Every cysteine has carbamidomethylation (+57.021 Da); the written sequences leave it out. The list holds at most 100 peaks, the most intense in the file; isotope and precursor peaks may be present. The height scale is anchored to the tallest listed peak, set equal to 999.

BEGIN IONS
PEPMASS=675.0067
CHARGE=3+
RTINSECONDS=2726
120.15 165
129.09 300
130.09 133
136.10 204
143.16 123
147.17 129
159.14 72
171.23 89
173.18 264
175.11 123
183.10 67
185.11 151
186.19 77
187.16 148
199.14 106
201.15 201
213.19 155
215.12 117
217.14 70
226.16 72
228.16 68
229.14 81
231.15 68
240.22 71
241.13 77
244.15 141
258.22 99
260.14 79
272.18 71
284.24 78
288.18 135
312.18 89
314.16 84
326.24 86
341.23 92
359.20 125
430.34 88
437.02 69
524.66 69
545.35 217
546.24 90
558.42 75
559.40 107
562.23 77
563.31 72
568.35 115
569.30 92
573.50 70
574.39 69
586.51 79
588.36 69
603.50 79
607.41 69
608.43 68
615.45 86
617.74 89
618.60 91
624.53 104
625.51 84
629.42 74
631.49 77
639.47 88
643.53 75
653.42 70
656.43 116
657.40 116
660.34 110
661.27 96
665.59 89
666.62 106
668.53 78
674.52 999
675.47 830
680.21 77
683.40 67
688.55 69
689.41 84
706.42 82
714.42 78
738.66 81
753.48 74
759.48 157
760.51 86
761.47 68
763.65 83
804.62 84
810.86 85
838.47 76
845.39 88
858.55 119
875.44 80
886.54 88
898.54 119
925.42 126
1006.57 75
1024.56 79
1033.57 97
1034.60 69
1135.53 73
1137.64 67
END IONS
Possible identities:
* TVLGKDEYCVVVDPVDSK, very high
Modifications: only the fixed ones
Formula: C88H143N21O31S
Calculated mass: 2021.9980 Da
Mass error: +0.2 ppm
Intensity explained: 18%
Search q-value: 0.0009
Protein: Major vault protein (A0A913WX96)
Location: 277-294
Taxon: Exaiptasia diaphana
Precursor neutral mass: 2021.998 Da
Residues whose order the peaks leave open: T1-V2, G4-Y8, C9-V10, P14-V15, D16-S17
Peak labels:
y1: 147.17
y3 2+: 175.11
y5: 545.35
y6: 660.34
y7: 759.48
y8: 858.55
y10 2+: 559.40
b2: 201.15
b3: 314.16
y2-NH3: 217.14
b16-H2O 2+: 886.54
a2: 173.18
immonium Y: 136.10
y5 M+1: 546.24
y7 M+1: 760.51

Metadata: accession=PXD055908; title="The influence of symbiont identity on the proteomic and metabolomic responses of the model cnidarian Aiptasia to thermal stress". The sample was taken from Exaiptasia diaphana. Experimental condition: material: host tissue fraction (symbionts removed). Protein digestion was performed with trypsin. Fragmentation was carried out by HCD, with Orbitrap Fusion Lumos as the instrument. Low-resolution MS/MS; allow 0.5 m/z on fragment masses.